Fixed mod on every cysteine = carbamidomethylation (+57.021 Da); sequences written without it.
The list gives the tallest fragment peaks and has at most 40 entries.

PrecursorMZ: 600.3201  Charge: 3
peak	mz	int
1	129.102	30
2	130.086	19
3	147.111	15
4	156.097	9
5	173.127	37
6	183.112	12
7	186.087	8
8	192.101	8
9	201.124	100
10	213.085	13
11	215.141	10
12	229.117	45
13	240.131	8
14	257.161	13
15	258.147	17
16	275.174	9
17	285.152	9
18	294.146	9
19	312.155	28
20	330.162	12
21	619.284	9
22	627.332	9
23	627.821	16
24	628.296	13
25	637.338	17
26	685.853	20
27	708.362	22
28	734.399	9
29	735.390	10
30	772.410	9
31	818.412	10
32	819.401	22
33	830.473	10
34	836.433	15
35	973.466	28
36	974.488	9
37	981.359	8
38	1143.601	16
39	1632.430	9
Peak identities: 147.111 [y_1 +K] | 275.174 [y_2 +Q] | 240.131 [y_4(2+) +GF] | 637.338 [y_6 +GT] | 708.362 [y_7 +A] | 836.433 [y_8 +Q] | 973.466 [y_9 +H] | 1143.601 [y_11 +GL] | 685.853 [y_13(2+) +VQ] | 735.390 [y_14(2+) +V] | 229.117 [b_2 +VE] | 330.162 [b_3 +T] | 129.102 [y_1-H2O] | 130.086 [y_1-NH3] | 257.161 [y_2-H2O] | 258.147 [y_2-NH3] | 818.412 [y_8-H2O] | 819.401 [y_8-NH3] | 627.332 [y_12-H2O(2+)] | 627.821 [y_12-NH3(2+)] | 312.155 [b_3-H2O] | 201.124 [a_2] | 186.087 [internal QG] | 285.152 [internal VQG]
Proposed peptide: VETVVQGLHQAGTGFQK [confident, 99%]
PTMs: none
Elemental formula: C79H127N23O25
Calculated monoisotopic mass: 1797.9373 Da
Explained intensity: 74%
Backbone bonds with an ion: 11 of 16
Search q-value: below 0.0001
Species: Streptococcus pneumoniae

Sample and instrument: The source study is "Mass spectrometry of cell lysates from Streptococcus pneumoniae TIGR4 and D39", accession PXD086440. The study's record names Streptococcus pneumoniae TIGR4 and Streptococcus pneumoniae D39. Recorded for this sample: strain: TIGR4; genotype: wild type; material: cell lysate; extract: size-exclusion fractions 4-5, >10 kDa, SDS-PAGE band. Proteolysis: trypsin. MS/MS acquired on Q Exactive HF.